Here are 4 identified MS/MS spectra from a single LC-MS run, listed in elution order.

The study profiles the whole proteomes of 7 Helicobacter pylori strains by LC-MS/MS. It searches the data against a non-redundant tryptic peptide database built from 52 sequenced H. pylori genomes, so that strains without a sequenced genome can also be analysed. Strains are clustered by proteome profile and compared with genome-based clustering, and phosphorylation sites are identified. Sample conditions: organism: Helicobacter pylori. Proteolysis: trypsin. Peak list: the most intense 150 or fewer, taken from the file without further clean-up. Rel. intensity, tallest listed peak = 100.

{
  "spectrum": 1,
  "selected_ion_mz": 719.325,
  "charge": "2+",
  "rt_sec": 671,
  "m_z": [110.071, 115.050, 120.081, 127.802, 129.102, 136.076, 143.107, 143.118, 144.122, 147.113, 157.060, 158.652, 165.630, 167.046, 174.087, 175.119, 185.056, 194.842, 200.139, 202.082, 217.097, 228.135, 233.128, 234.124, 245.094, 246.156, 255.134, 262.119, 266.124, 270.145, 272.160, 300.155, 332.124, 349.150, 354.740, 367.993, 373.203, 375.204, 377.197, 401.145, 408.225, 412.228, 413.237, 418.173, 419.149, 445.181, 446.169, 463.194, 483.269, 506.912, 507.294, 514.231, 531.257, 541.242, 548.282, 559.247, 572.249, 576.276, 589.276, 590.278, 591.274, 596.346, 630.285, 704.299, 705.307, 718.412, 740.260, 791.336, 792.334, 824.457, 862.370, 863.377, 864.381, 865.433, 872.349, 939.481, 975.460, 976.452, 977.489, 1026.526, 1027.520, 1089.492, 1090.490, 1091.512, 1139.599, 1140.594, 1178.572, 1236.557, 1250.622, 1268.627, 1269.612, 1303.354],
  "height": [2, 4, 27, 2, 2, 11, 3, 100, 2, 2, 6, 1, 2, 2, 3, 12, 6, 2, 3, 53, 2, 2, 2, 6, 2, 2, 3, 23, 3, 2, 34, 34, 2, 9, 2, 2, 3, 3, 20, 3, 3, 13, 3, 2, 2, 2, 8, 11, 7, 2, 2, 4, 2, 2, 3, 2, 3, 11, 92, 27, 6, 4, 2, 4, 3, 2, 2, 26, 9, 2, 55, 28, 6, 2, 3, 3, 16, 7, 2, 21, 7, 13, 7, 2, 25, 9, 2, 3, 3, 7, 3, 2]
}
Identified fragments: 175.119 y1+, 246.156 y2+, 377.197 y3+, 589.276 y5+, 704.299 y6+, 791.336 y7+, 862.370 y8+, 975.460 y9+, 1089.492 y10+, 1236.557 y11+, 202.082 b2+, 349.150 b3+, 463.194 b4+, 576.276 b5+, 572.249 y5-NH3+, 185.056 b2-NH3+, 332.124 b3-NH3+, 445.181 b4-H2O+, 446.169 b4-NH3+, 559.247 b5-NH3+, 630.285 b6-NH3+, 174.087 a2+, 548.282 a5+, 200.139 int. NI-CO, 228.135 int. NI, 234.124 int. NF-CO, 262.119 int. NF, 272.160 int. IAS, 375.204 int. FNI, 120.081 imm F, 590.278 y5+ 13C, 705.307 y6+ 13C, 792.334 y7+ 13C, 863.377 y8+ 13C, 864.381 y8+ 13C2, 1090.490 y10+ 13C
First choice: SNFNIASDPDMAR
ID confidence: very high
Molecular formula: C59H92N18O22S; Theoretical neutral mass: 1436.6354 Da; Explained intensity: 60%; Backbone bonds with an ion: 10 of 12; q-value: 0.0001; Neutral mass: 1436.635 Da

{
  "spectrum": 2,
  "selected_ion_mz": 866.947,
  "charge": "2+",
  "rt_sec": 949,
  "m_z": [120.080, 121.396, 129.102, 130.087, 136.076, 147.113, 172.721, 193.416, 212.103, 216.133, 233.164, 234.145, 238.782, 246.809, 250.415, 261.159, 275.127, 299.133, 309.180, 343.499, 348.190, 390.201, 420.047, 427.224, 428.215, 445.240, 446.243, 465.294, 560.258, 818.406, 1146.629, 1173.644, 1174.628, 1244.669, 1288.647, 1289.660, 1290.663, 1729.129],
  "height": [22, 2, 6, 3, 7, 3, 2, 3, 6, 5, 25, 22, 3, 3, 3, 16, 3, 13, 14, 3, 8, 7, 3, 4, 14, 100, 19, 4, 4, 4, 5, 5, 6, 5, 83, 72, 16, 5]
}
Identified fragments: 147.113 y1+, 234.145 y2+, 348.190 y3+, 445.240 y4+, 261.159 b2+, 390.201 b3+, 1288.647 b11+, 129.102 y1-H2O+, 130.087 y1-NH3+, 216.133 y2-H2O+, 427.224 y4-H2O+, 428.215 y4-NH3+, 233.164 a2+, 212.103 int. PN, 299.133 int. PNS, 120.080 imm F, 446.243 y4+ 13C, 1289.660 b11+ 13C, 1290.663 b11+ 13C2
First choice: FIELANRDTIDPNSK
ID confidence: very high
Molecular formula: C75H121N21O26; Theoretical neutral mass: 1731.8792 Da; Explained intensity: 84%; Backbone bonds with an ion: 6 of 14; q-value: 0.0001; Species: Helicobacter pylori; Neutral mass: 1731.879 Da

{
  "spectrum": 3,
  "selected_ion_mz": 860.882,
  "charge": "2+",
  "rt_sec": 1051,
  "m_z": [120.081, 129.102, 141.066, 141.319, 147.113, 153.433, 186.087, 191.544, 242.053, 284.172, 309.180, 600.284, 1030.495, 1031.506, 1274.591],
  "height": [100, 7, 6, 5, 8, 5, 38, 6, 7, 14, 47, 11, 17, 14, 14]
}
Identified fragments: 147.113 y1+, 284.172 y2+, 1030.495 y9+, 186.087 b2+, 129.102 y1-H2O+, 120.081 imm F, 1031.506 y9+ 13C
First choice: ANFNDESTLENAMHK
ID confidence: high
Molecular formula: C71H109N21O27S; Theoretical neutral mass: 1719.7522 Da; Explained intensity: 66%; Backbone bonds with an ion: 4 of 14; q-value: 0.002; Species: Helicobacter pylori; Neutral mass: 1719.749 Da

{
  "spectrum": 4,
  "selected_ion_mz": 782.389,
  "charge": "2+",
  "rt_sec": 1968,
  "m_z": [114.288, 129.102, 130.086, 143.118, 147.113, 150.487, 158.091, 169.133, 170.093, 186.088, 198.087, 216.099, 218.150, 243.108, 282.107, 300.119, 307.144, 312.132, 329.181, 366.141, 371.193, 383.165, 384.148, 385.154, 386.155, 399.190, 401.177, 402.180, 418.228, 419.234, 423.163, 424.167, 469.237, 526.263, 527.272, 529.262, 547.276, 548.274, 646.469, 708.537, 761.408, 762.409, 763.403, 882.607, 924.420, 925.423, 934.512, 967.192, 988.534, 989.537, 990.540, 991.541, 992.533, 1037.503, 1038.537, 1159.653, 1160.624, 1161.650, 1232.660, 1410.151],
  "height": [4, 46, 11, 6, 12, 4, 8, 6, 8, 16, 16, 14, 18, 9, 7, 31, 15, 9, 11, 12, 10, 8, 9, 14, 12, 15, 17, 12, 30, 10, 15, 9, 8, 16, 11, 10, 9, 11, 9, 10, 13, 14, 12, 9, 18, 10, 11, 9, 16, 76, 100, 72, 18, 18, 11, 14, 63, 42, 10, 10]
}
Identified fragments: 147.113 y1+, 307.144 y2+, 924.420 y7+, 1037.503 y8+, 300.119 b3+, 399.190 b4+, 129.102 y1-H2O+, 130.086 y1-NH3+, 282.107 b3-H2O+, 371.193 a4+, 925.423 y7+ 13C
First choice: SPDVKLPEDIYC(+57.02)K
ID confidence: high
Molecular formula: C69H110N16O23S; Theoretical neutral mass: 1562.7650 Da; Explained intensity: 18%; Backbone bonds with an ion: 6 of 12; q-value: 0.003; Neutral mass: 1562.763 Da